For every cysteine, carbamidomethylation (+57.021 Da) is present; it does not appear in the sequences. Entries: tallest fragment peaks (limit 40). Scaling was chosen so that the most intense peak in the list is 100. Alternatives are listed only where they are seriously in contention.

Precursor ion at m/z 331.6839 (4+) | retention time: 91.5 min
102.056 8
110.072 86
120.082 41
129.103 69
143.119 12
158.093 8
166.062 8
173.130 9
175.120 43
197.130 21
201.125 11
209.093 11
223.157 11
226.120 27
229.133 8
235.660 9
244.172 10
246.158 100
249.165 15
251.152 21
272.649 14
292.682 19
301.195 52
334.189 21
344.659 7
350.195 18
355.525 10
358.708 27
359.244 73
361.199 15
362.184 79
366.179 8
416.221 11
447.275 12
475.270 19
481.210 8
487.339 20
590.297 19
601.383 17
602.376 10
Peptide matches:
1. ELHLDN(+0.98)NKLAR: 95%
Formula: C56H94N18O19
Theoretical neutral mass: 1322.6943 Da
Bond coverage: 8 of 10
Fragment ions: 102.056 a1; 110.072 immonium H; 158.093 y1-NH3; 175.120 y1; 223.157 internal LH-CO; 229.133 y2-NH3; 235.660 y4-NH3(2+); 244.172 y4(2+); 246.158 y2; 251.152 internal LH; 292.682 y5-NH3(2+); 301.195 y5(2+); 350.195 y6-NH3(2+); 358.708 y6(2+); 359.244 y3; 361.199 y9(3+); 362.184 b3-H2O; 366.179 internal HLD; 416.221 y7(2+); 475.270 b4-H2O; 481.210 internal HLDN(+0.98); 487.339 y4; 590.297 b5-H2O; 601.383 y5

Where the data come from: Species sampled: Homo sapiens. Sample conditions: material: prostate tissue (FFPE radical prostatectomy); extract: whole cell protein extract, SAX fractionated; method: Super-SILAC spike-in reference, Q Exactive. Proteins were cut into peptides with trypsin. Fragmentation = HCD.